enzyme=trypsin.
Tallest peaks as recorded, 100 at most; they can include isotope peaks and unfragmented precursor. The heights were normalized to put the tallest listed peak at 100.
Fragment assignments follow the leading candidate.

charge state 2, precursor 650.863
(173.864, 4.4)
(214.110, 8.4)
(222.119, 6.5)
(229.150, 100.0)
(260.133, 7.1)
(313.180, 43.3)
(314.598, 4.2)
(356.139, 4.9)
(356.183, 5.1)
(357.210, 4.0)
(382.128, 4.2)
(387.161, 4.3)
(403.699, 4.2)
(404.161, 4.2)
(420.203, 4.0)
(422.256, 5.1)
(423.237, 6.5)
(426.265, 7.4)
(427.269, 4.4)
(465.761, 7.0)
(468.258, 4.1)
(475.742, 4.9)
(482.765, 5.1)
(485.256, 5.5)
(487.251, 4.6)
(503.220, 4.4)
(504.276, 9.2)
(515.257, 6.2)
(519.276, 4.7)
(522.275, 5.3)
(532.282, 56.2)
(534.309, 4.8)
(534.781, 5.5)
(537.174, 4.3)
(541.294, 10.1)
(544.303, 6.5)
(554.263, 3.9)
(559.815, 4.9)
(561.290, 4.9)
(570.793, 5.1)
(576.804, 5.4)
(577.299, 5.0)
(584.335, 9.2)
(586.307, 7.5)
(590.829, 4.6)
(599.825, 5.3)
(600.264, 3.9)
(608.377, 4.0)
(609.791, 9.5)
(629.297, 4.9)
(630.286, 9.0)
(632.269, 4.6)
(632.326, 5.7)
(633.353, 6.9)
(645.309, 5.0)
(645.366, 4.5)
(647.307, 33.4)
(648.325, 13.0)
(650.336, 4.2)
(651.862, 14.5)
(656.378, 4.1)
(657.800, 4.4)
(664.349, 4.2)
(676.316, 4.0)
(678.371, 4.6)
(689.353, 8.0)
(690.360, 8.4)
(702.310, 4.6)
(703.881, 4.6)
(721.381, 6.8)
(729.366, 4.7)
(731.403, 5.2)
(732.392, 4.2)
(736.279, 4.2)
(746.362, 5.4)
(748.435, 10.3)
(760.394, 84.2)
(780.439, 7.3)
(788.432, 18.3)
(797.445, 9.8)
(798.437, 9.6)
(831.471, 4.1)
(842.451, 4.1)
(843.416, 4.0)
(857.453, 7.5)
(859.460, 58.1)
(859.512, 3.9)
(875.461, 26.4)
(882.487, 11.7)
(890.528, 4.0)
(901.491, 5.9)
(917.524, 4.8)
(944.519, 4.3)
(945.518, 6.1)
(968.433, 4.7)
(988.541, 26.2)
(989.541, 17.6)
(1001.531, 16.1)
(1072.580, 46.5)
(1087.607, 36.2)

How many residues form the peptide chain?
The peptide has 12 residues.

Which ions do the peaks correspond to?
229.150 -> y2; 357.210 -> y4; 504.276 -> y5; 632.326 -> y6; 875.461 -> y8; 988.541 -> y9; 1087.607 -> y10; 544.303 -> y10^2; 313.180 -> b3; 426.265 -> b4; 541.294 -> b5; 797.445 -> b7; 944.519 -> b8; 1001.531 -> b9; 1072.580 -> b10; 857.453 -> y8-18; 576.804 -> b11-17^2; 427.269 -> b4 13C; 989.541 -> y9 13C

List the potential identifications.
NVVLDKQFGAPL
Match probability: 99%
Other candidates: -

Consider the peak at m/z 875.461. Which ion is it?
Ion y8 is the peak at m/z 875.461: the last 8 residues (DKQFGAPL), charge 1+.